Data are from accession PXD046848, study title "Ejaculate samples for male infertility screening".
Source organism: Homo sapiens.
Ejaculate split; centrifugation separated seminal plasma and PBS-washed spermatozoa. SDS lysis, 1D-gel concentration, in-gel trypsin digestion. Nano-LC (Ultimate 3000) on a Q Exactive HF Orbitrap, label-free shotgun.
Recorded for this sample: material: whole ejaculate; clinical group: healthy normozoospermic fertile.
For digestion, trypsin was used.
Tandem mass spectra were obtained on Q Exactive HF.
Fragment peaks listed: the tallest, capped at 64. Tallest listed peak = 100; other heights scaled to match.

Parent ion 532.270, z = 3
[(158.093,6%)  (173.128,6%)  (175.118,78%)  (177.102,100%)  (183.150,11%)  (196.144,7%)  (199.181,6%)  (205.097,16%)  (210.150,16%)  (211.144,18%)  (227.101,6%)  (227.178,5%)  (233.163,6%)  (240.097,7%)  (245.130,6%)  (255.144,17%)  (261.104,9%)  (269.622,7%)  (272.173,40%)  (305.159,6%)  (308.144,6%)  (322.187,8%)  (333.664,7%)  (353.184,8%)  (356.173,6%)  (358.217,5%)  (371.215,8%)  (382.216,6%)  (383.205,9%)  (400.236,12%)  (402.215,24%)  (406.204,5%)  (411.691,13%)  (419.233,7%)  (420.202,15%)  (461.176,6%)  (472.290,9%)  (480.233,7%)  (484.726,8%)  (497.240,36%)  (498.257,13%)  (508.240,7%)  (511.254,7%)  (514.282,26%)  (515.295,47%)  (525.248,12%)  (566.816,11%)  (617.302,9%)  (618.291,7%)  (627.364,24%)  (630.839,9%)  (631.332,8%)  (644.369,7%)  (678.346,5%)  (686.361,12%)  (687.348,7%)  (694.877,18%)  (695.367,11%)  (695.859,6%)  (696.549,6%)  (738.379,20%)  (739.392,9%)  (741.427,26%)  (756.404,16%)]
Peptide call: GFQQLLQELNQPR with an aluminium ion in place of three protons (+23.958 Da) (unlocalised) - 0.90
Organism: Homo sapiens
Peaks accounted for:
- 175.118: y1 +R
- 272.173: y2 +P
- 400.236: y3 +Q
- 514.282: y4 +N
- 627.364: y5 +L
- 511.254: y8^2 +LQE[Cation:Al]
- 695.859: y11^2 +QQL
- 205.097: b2 +GF
- 158.093: y1-NH3
- 255.144: y2-NH3
- 383.205: y3-NH3
- 497.240: y4-NH3
- 687.348: y11-NH3^2
- 177.102: a2
- 305.159: a3
- 199.181: internal-LL-CO
- 227.178: internal-LL
- 508.240: internal-LLQE[Cation:Al]